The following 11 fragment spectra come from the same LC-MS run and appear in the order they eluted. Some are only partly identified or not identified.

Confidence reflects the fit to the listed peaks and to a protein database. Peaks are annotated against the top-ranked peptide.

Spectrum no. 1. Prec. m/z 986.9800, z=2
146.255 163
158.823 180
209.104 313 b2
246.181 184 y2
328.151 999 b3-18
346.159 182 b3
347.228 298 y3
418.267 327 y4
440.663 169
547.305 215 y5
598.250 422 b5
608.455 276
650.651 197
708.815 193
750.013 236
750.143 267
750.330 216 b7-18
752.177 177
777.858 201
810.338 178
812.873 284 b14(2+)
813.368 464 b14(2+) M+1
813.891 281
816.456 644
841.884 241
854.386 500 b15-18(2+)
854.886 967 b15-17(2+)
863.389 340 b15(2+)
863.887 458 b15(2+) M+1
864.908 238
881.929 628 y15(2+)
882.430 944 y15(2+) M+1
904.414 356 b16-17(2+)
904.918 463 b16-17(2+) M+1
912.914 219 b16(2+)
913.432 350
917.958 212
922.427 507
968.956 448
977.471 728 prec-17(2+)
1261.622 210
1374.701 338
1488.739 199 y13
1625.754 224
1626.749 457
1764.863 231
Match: HAHHDLGRENQEEATVK picked at isotope +2 (strong, 95%)
Calculated mass: 1969.9354 Da; Matched intensity: 59%; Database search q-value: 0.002; Organism: Rattus norvegicus

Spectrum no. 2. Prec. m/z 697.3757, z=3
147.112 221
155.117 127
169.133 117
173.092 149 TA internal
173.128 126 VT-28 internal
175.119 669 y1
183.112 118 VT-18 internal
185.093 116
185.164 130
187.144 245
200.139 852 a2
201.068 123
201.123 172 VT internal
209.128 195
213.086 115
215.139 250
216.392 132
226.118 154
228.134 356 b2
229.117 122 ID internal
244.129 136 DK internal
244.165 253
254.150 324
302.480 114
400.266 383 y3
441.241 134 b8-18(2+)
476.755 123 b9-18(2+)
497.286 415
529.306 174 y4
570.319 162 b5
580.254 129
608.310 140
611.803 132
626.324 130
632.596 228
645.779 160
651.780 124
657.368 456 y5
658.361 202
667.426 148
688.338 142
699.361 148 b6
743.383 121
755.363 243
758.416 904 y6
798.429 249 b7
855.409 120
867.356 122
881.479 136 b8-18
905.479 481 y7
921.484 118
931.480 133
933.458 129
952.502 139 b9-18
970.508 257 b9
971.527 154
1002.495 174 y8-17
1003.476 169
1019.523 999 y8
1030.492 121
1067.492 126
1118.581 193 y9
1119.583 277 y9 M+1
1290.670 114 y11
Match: NIDKVEVTAVNFTQEPKR picked at isotope +2 (very strong, 99%)
Calculated mass: 2087.1011 Da; Matched intensity: 57%; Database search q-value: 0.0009

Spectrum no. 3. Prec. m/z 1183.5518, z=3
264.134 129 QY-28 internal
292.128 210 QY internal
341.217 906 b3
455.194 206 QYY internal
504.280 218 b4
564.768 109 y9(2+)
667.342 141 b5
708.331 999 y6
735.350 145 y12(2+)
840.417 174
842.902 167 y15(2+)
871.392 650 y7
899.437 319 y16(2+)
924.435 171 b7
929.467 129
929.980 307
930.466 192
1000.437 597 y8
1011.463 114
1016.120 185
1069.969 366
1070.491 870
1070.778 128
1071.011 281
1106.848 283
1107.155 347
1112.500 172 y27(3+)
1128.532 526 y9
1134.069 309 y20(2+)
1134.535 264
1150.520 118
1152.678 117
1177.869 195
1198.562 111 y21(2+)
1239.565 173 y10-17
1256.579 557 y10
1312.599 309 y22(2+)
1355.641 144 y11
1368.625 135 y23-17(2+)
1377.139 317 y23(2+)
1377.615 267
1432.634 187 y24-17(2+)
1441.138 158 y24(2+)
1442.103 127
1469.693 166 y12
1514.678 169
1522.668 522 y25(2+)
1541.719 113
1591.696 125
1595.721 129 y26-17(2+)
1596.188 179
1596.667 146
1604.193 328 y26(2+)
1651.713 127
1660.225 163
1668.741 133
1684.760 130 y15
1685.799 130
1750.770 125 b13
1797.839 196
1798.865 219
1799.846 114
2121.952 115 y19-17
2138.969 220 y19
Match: VLQYYQEC(+125.05)EKPEDLGSANVQKEYPSSFDR picked at isotope +1 (very strong, 99%)
Calculated mass: 3546.6249 Da; Matched intensity: 61%; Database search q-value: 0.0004

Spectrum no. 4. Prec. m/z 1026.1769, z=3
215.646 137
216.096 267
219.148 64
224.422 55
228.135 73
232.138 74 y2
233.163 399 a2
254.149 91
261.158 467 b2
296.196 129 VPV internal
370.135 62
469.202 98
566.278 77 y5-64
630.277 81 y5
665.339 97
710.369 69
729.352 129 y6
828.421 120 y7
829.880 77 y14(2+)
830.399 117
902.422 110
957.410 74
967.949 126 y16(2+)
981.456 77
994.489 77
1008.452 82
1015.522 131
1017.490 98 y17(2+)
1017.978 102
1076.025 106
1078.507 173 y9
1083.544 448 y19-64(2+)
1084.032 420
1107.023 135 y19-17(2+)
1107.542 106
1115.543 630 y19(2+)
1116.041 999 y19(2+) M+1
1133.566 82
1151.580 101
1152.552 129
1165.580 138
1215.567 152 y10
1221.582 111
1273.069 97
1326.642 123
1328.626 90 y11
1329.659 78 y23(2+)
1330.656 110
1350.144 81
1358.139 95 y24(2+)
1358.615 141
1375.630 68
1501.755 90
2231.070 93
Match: IFVGNSQVPVVFENTDLHSYVVM(+15.99)NHGR picked at isotope +2 (strong, 90%)
Calculated mass: 3073.5080 Da; Matched intensity: 55%; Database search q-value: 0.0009; Organism: Rattus norvegicus

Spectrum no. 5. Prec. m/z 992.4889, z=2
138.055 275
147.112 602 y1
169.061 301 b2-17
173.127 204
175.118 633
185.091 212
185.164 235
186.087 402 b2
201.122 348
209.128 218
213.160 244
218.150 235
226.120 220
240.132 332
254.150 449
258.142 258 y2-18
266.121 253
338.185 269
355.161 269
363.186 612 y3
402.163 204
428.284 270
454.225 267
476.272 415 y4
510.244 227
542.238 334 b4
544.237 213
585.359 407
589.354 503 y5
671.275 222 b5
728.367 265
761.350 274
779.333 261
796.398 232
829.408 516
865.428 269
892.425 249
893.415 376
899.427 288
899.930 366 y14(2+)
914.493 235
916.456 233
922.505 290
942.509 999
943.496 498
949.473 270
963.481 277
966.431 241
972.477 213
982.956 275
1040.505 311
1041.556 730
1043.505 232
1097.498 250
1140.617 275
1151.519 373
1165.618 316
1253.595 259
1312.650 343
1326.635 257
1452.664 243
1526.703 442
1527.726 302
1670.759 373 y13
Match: GQKC(+125.05)EFQ(+0.98)DAYVLLSEK (weak, 45%); GQKC(+125.05)EFQDAYVLLSEK picked at isotope +1 (weak, 45%)
Deamidation and a 13C precursor both add about 1 Da.

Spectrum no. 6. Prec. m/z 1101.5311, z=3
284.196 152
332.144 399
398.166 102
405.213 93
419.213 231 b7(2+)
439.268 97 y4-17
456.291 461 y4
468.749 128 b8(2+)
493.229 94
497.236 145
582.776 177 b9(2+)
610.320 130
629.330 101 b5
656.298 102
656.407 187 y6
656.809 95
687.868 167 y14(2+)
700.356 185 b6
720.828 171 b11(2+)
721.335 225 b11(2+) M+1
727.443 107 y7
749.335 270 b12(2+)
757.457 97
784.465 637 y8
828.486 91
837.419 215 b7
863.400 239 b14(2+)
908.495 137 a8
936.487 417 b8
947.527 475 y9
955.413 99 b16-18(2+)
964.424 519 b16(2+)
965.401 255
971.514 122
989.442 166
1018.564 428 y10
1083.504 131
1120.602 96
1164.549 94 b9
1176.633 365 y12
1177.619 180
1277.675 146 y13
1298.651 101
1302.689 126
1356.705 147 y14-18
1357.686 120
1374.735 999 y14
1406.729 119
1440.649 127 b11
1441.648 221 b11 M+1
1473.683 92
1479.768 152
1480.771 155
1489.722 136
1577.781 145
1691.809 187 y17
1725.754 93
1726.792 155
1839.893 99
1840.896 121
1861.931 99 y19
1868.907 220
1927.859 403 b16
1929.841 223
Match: LRETEAHVC(+125.05)FEGLDSDPTGTAYGASIPLAR picked at isotope +1 (very strong, 99%)
Calculated mass: 3300.5721 Da; Matched intensity: 65%; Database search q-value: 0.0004; Organism: Rattus norvegicus

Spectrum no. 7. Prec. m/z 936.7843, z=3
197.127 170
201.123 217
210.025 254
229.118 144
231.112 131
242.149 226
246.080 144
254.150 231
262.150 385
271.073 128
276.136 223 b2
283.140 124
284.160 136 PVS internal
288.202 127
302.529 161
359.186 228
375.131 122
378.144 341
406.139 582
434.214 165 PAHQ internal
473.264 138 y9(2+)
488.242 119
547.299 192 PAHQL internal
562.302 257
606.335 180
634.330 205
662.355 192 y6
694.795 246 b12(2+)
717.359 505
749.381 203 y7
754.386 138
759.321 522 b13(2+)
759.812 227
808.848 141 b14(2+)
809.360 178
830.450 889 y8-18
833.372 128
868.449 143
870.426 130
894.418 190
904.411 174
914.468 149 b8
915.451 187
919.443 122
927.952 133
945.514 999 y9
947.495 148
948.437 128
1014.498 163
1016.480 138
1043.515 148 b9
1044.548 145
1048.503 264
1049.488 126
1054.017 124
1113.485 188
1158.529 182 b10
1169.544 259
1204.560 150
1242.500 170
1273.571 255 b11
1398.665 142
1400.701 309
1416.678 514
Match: M(+15.99)KPIEEGLEDDDEVFVPVSPAHQLP picked at isotope +1 (strong, 90%)
Calculated mass: 2806.3371 Da; Matched intensity: 33%; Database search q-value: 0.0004

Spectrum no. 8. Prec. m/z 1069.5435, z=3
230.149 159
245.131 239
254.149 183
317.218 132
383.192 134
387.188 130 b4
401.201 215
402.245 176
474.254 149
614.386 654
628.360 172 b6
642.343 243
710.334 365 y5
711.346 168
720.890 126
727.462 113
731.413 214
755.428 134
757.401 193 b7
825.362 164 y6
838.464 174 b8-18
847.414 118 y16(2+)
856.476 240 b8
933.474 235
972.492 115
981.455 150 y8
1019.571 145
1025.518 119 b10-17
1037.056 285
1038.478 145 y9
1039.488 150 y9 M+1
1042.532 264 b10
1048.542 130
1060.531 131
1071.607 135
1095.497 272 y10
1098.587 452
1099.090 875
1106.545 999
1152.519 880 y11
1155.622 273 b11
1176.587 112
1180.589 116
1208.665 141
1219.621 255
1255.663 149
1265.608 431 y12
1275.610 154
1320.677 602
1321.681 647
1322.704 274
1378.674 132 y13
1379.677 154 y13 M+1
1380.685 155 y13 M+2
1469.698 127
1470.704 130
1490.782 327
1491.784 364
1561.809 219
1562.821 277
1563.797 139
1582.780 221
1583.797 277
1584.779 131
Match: GDITKLEVDAIVNAANNSLLGGGGVDGC(+125.05)IHR picked at isotope +3 (moderate, 65%); GDITKLEVDAIVN(+0.98)AANNSLLGGGGVDGC(+125.05)IHR picked at isotope +2 (very weak, 30%)
Deamidation and a 13C precursor both add about 1 Da.
Organism: Rattus norvegicus

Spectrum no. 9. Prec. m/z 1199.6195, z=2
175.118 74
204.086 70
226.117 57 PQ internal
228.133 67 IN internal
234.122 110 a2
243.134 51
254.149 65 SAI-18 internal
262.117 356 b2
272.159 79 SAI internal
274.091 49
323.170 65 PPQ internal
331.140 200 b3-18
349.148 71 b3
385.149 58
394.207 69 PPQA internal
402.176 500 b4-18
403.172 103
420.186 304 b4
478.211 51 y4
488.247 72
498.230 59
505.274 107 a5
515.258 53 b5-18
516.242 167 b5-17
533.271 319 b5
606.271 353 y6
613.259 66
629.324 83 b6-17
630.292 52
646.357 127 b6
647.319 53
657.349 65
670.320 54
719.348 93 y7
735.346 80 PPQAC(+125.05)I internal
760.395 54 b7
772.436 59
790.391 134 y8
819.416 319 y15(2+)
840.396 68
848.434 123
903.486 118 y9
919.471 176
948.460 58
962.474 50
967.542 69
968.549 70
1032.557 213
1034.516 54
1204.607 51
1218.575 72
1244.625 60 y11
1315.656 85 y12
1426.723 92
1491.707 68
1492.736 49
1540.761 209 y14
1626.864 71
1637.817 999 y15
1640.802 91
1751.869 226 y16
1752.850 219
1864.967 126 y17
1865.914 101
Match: NFSAIINPPQAC(+125.05)ILAIGASEDK picked at isotope +1 (very strong, 99%)
Calculated mass: 2396.2046 Da; Matched intensity: 69%; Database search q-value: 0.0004; Organism: Rattus norvegicus

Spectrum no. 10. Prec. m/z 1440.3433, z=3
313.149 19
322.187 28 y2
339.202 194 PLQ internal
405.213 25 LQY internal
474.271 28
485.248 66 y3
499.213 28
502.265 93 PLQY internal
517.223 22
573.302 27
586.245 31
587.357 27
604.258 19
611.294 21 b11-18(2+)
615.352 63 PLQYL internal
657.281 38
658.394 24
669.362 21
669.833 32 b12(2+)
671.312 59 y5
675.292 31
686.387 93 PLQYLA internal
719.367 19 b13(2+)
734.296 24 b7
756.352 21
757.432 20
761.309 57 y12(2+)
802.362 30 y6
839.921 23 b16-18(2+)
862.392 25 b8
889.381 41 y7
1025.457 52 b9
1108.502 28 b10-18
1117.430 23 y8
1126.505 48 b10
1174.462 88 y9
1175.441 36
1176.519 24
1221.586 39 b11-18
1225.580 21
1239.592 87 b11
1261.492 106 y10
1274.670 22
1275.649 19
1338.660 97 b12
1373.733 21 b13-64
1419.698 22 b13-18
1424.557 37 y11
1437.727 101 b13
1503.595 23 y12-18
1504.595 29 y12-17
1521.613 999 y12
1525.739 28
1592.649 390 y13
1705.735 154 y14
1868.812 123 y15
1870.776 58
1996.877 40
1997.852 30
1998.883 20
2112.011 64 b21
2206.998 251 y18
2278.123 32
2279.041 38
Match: LTDADAM(+15.99)KYTIVVSATASDAAPLQYLAPYSGC(+125.05)SMGEYFR picked at isotope +1 (very strong, 99%)
Calculated mass: 4316.9956 Da; Matched intensity: 83%; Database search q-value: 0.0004

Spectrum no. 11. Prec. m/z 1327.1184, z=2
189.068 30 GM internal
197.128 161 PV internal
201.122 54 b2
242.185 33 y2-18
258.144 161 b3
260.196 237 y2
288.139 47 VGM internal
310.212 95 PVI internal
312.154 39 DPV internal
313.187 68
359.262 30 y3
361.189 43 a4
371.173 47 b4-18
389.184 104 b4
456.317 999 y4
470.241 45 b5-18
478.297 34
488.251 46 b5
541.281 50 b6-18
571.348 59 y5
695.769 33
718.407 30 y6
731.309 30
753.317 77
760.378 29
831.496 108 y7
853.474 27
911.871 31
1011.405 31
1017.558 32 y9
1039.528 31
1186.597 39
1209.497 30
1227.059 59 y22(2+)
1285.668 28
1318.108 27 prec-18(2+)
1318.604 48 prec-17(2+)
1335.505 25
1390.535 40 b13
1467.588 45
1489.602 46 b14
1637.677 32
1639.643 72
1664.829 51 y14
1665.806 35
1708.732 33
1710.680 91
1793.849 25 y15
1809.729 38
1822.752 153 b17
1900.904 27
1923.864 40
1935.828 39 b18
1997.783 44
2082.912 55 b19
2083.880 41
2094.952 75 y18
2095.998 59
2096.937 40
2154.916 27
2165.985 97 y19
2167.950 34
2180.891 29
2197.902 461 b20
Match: TVGMVAGDEESYEVFADLFDPVIK, carrying a sodium ion in place of a proton (+21.982 Da) at an undetermined site (strong, 90%)

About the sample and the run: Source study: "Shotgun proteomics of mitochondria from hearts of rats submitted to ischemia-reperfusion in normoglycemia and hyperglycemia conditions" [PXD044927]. Sample source (organism): Rattus norvegicus. Enzymatic digestion was performed using trypsin. Measurements were performed with Q Exactive HF as the instrument.